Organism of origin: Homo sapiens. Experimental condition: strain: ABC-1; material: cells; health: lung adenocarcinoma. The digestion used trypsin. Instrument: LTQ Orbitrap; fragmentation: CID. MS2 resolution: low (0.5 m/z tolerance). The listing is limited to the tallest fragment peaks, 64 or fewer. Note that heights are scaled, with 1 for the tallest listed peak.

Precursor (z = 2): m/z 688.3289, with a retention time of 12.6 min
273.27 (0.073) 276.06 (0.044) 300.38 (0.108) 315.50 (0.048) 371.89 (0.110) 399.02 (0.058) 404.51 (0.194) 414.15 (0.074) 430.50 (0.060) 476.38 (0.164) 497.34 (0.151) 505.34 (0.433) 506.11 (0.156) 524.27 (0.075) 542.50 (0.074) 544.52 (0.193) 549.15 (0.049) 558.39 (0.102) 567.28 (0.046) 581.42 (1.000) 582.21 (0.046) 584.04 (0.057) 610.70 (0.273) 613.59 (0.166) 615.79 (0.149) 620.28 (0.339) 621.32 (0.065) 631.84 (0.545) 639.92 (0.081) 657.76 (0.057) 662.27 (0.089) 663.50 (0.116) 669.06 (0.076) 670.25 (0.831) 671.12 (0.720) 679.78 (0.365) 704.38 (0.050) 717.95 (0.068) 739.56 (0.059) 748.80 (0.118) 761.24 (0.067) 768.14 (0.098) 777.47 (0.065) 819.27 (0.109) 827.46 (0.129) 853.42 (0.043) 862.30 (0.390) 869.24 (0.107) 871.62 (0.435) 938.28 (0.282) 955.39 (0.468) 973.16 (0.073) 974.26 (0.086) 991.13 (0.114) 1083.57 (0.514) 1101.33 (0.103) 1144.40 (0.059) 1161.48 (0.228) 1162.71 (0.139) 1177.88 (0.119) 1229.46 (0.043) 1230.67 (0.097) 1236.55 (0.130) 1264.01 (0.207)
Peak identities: [(276.06, "y2 +EK"), (505.34, "y4 +TQ"), (620.28, "y5 +D"), (862.30, "y7 +NQ"), (1161.48, "y10 +GNQ"), (581.42, "y10^2+"), (631.84, "y11^2+ +T"), (871.62, "b8"), (1229.46, "b11 +TQE"), (1144.40, "y10-17"), (497.34, "b5-17"), (739.56, "b7-17"), (853.42, "b8-18"), (955.39, "b9-17"), (1083.57, "b10-17"), (679.78, "prec-18^2+"), (621.32, "y5 iso1")]
Candidate peptides:
#1 ITGNQNQDTQEK	very high, 99%
Elemental formula: C54H90N18O24; Calculated monoisotopic mass: 1374.6375 Da; Error: +4.1 ppm; Bond coverage: 7 of 11